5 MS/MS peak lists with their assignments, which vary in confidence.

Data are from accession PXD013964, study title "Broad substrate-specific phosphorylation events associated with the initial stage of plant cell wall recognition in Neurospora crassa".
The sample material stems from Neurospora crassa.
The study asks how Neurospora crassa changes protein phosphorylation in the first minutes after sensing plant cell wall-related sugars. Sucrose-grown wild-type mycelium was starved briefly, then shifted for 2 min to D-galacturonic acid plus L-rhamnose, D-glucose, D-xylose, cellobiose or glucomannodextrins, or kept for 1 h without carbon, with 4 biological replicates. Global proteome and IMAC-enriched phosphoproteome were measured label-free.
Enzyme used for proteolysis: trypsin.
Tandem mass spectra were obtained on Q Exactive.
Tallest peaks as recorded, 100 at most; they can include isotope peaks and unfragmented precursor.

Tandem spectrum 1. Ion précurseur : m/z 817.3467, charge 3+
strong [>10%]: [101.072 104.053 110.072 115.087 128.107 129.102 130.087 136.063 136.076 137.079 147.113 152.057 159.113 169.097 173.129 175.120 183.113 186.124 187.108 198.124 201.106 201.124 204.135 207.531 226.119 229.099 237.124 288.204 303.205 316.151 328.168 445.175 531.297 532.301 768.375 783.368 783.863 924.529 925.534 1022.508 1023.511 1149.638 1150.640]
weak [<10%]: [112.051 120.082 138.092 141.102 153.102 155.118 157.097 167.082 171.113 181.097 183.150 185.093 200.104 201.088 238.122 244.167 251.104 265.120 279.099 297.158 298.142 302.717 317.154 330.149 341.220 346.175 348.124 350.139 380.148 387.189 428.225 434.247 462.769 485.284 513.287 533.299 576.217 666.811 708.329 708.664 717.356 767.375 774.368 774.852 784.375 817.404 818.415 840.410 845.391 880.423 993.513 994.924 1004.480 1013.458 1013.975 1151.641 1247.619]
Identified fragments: 147.11 is y1 +K | 204.14 is y2 +G | 303.21 is y3 +V | 434.25 is y4 +M | 531.30 is y5 +P | 717.36 is y7 +AD | 880.42 is y8 +Y | 993.51 is y9 +I | 845.39 is y17++ | 201.12 is b2 +VT | 129.10 is y1-H2O | 130.09 is y1-NH3 | 186.12 is y2-H2O | 187.11 is y2-NH3 | 994.92 is y20-H3PO4++ | 183.11 is b2-H2O | 346.18 is b3-H2O | 173.13 is a2 | 328.17 is int. PMV | 380.15 is int. TYD | 104.05 is imm(M) | 110.07 is imm(H) | 136.08 is imm(Y) | 137.08 is imm(Y) isotope | 532.30 is y5 isotope
Putative peptide: VTYDS[+79.9663]DGATGSGHEIYADPMVGK (confidence 45%); else VTYDSDGATGS[+79.9663]GHEIYADPMVGK (confidence 30%); else VTYDSDGAT[+79.9663]GSGHEIYADPMVGK (confidence 20%)
The fragments leave the site open.

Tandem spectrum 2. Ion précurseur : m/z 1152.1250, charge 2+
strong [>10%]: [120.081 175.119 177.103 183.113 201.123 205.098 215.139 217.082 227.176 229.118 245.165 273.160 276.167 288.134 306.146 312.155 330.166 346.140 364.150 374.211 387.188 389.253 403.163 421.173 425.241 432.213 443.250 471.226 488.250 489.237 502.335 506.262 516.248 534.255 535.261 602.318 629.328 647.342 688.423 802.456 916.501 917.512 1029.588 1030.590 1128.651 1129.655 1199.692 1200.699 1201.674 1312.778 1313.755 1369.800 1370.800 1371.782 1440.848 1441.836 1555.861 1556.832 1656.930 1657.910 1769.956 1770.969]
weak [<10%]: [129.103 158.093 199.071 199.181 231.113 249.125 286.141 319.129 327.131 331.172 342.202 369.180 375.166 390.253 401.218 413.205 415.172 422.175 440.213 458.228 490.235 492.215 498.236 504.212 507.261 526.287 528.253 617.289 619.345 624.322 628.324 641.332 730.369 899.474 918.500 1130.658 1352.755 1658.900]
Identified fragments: 175.12 is y1 +R | 276.17 is y2 +T | 389.25 is y3 +L | 502.34 is y4 +L | 688.42 is y5 +W | 802.46 is y6 +N | 916.50 is y7 +N | 1029.59 is y8 +L | 1128.65 is y9 +V | 1199.69 is y10 +A | 1312.78 is y11 +L | 1369.80 is y12 +G | 1440.85 is y13 +A | 1555.86 is y14 +D | 1656.93 is y15 +T | 205.10 is b2 +GF | 306.15 is b3 +T | 421.17 is b4 +D | 534.26 is b5 +L | 647.34 is b6 +L | 158.09 is y1-NH3 | 899.47 is y7-NH3 | 288.13 is b3-H2O | 403.16 is b4-H2O | 516.25 is b5-H2O | 629.33 is b6-H2O | 177.10 is a2 | 506.26 is a5 | 619.35 is a6 | 199.07 is int. TD-H2O | 199.18 is int. LL-CO | 201.12 is int. DL-CO | 215.14 is int. LT | 217.08 is int. TD | 227.18 is int. LL | 229.12 is int. DL | 231.11 is int. FT-H2O | 249.13 is int. FT | 312.16 is int. TDL-H2O | 330.17 is int. TDL | 342.20 is int. DLL | 346.14 is int. FTD-H2O | 364.15 is int. FTD | 415.17 is int. NNW | 443.25 is int. TDLL | 120.08 is imm(F) | 331.17 is int. TDL isotope | 390.25 is y3 isotope | 422.18 is b4 isotope | 507.26 is a5 isotope | 535.26 is b5 isotope | 917.51 is y7 isotope | 1030.59 is y8 isotope | 1129.66 is y9 isotope | 1130.66 is y9 2nd isotope | 1200.70 is y10 isotope | 1370.80 is y12 isotope
Putative peptide: GFTDLLTDAGLAVLNNWLLTR (confidence 99%)
PTMs: none; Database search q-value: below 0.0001

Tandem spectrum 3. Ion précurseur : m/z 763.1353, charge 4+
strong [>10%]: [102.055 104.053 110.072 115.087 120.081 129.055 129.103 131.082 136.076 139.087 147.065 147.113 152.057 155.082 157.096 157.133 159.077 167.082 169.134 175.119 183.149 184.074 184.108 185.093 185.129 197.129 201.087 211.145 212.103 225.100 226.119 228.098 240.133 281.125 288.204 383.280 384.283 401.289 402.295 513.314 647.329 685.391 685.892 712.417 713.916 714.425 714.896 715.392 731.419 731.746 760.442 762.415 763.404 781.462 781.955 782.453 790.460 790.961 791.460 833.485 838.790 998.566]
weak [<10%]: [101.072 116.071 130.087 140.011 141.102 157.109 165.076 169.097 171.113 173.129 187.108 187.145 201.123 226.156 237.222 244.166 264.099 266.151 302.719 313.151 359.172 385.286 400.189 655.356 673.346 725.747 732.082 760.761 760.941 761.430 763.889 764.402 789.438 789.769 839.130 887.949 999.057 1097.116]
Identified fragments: 175.12 is y1 +R | 685.39 is y11++ | 790.46 is y13++ +PL | 998.57 is y17++ | 731.42 is y19+++ +PV | 789.44 is y21+++ +SS | 159.08 is b2 +SA | 157.11 is y1-H2O | 781.46 is y13-H2O++ | 781.96 is y13-NH3++ | 228.10 is b3-H3PO4 | 131.08 is a2 | 359.17 is int. PNF | 120.08 is imm(F) | 136.08 is imm(Y) | 685.89 is y11++ isotope | 782.45 is y13-NH3++ isotope | 789.77 is y21+++ isotope | 790.96 is y13++ isotope | 791.46 is y13++ 2nd isotope
Putative peptide: SAS[+79.9663]PNFSSPVSSNKPLPLPRPTDVYRR (confidence 80%); else something else (confidence 20%)

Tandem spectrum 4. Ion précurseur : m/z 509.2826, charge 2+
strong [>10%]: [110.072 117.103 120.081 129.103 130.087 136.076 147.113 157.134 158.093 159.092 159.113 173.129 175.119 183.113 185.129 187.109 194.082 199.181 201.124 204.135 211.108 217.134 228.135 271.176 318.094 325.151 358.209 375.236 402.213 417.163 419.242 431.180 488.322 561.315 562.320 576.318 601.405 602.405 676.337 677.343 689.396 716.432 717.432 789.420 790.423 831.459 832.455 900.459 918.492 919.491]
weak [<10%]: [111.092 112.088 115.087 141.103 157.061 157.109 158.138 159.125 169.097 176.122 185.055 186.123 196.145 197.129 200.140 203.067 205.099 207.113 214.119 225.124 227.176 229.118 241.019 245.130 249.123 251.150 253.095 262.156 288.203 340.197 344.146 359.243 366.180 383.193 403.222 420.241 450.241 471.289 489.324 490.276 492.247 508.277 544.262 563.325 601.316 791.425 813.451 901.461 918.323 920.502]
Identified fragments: 175.12 is y1 +R | 288.20 is y2 +L | 375.24 is y3 +S | 488.32 is y4 +L | 601.41 is y5 +I | 716.43 is y6 +D | 831.46 is y7 +D | 918.49 is y8 +S | 187.11 is b2 +VS | 417.16 is b4 +DD | 157.11 is y1-H2O | 158.09 is y1-NH3 | 271.18 is y2-NH3 | 358.21 is y3-NH3 | 471.29 is y4-NH3 | 813.45 is y7-H2O | 169.10 is b2-H2O | 159.11 is a2 | 318.09 is int. SDD | 344.15 is int. DDI | 431.18 is int. SDDI | 112.09 is imm(R-NH3) | 176.12 is y1 isotope | 489.32 is y4 isotope | 602.41 is y5 isotope | 717.43 is y6 isotope | 832.46 is y7 isotope | 919.49 is y8 isotope | 920.50 is y8 2nd isotope
Putative peptide: VSDDILSLR (confidence 99%)
PTMs: none; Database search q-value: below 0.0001

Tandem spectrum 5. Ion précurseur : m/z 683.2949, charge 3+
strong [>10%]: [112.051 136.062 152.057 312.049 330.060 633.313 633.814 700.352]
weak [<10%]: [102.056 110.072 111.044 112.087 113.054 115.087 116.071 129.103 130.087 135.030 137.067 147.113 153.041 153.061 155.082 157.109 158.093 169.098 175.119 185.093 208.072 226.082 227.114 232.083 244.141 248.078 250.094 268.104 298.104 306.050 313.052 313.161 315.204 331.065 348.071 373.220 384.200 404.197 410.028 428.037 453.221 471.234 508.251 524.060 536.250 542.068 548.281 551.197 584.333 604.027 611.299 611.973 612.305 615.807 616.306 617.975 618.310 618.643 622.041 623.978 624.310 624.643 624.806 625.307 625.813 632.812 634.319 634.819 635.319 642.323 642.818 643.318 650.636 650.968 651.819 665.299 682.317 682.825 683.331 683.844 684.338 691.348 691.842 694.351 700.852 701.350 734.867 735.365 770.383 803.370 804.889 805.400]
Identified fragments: 175.12 is y1 +R | 651.82 is y13++ | 700.35 is y14++ +P | 244.14 is b2 +SR | 157.11 is y1-H2O | 158.09 is y1-NH3 | 616.31 is y5-H2O | 803.37 is y7-NH3 | 642.82 is y13-H2O++ | 691.35 is y14-H2O++ | 734.87 is y15-H3PO4++ | 770.38 is y16-H3PO4++ | 227.11 is b2-NH3 | 313.16 is b3-H3PO4 | 384.20 is b4-H3PO4 | 551.20 is b5-H3PO4 | 650.64 is precursor-H3PO4+++ | 102.06 is imm(E) | 112.09 is imm(R-NH3) | 643.32 is y13-H2O++ isotope | 650.97 is precursor-H3PO4+++ isotope | 700.85 is y14++ isotope | 701.35 is y14++ 2nd isotope | 735.37 is y15-H3PO4++ isotope
Putative peptide: SRS[+79.9663]AS[+79.9663]PPASGVAGEESSRR (confidence 35%); else SRS[+79.9663]ASPPASGVAGEES[+79.9663]SRR (confidence 15%); else SRS[+79.9663]ASPPAS[+79.9663]GVAGEESSRR (confidence 15%); else SRS[+79.9663]ASPPASGVAGEESS[+79.9663]RR (confidence 15%); else something else (confidence 20%)
The fragments leave the site open.